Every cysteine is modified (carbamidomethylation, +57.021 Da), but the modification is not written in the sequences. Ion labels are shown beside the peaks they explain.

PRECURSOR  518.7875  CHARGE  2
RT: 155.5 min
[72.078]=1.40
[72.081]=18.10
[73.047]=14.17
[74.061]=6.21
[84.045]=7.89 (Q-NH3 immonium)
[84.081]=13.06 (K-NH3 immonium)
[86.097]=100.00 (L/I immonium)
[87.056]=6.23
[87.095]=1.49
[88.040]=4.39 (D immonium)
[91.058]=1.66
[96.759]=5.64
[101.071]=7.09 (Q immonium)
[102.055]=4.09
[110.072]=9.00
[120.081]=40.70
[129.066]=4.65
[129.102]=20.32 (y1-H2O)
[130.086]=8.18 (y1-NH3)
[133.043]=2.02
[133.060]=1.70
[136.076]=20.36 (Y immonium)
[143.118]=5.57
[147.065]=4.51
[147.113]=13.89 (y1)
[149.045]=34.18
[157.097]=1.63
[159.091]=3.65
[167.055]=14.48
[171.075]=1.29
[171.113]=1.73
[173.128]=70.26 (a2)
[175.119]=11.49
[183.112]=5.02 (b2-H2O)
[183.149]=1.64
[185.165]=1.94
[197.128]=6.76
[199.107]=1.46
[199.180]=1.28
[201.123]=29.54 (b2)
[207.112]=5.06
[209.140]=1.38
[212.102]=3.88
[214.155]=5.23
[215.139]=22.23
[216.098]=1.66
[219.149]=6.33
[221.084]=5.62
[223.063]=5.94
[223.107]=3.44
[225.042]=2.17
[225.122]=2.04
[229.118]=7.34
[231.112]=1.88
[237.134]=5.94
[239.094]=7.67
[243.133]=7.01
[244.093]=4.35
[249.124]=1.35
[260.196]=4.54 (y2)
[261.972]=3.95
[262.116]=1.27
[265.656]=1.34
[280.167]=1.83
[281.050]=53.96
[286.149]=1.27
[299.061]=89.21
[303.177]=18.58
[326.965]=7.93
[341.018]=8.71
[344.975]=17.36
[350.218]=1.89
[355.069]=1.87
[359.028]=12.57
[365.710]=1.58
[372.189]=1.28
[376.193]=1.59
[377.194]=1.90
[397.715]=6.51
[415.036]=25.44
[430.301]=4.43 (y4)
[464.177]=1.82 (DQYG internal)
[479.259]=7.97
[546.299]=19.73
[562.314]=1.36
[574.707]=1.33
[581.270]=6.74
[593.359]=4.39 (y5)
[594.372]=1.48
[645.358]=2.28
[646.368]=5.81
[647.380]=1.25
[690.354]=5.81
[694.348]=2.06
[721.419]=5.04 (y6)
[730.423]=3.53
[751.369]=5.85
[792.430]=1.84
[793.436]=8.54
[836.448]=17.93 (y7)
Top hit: SLDQYGIIK
Confidence: secure, 99%
Calculated mass: 1035.5601 Da; Intensity explained: 34%; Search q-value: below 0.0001; Observed mass: 1035.560 Da; Order not shown by the fragments: S1-L2, G6-I7
Another precursor seems to contribute: HVIEPNLGLYDQR, 3+, precursor 518.61. Ions: 175.119 [y1], 237.134 [b2], 303.177 [y2], 350.218 [b3], 479.259 [b4], 581.270 [y4], 690.354 [b6], 694.348 [y5], 751.369 [y6]

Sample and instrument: The sample was taken from Trichoplax sp. H2. The sample: material: whole animals. For digestion, trypsin was used. Instrument = Q Exactive; fragmentation = HCD.